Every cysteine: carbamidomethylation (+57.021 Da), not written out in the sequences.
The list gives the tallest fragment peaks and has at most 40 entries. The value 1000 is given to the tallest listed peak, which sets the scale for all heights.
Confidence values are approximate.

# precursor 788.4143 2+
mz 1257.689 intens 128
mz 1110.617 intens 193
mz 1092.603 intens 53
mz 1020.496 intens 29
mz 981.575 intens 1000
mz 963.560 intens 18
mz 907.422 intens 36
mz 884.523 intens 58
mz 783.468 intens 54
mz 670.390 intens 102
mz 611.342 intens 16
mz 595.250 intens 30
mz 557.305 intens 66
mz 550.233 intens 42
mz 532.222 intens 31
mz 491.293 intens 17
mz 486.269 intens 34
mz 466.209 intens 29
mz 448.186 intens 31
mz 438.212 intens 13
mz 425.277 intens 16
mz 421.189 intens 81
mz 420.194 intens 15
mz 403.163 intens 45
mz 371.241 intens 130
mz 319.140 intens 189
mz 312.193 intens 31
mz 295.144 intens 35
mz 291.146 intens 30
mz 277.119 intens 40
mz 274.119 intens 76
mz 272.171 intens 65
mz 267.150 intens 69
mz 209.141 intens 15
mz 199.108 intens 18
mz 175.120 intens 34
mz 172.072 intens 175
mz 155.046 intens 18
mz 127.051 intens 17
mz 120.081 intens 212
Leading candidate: GNFFEPTILADVPR
How sure: 0.99
Mods: none
Precursor mass error: +3.0 ppm
Share of listed intensity explained: 87%
Precursor neutral mass: 1574.814 Da
Stretches of unproven order: G1-N2
Ion assignments: imm(F) = 120.081; b2-NH3 = 155.046; b2 = 172.072; y1 = 175.120; int PT = 199.108; int FF-CO = 267.150; y2 = 272.171; int FE = 277.119; a3 = 291.146; int FF = 295.144; int PTI = 312.193; b3 = 319.140; y3 = 371.241; int PTIL = 425.277; a4 = 438.212; b4 = 466.209; y4 = 486.269; y9 2+ = 491.293; y5 = 557.305; b5 = 595.250; int PTILAD = 611.342; y6 = 670.390; y7 = 783.468; y8 = 884.523; y9-H2O = 963.560; y9 = 981.575; y10-H2O = 1092.603; y10 = 1110.617; y11 = 1257.689

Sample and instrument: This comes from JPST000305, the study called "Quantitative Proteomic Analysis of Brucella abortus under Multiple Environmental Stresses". The analysed material came from Brucella abortus. Cleaved with trypsin. The mass spectrometer used for acquisition was Q Exactive.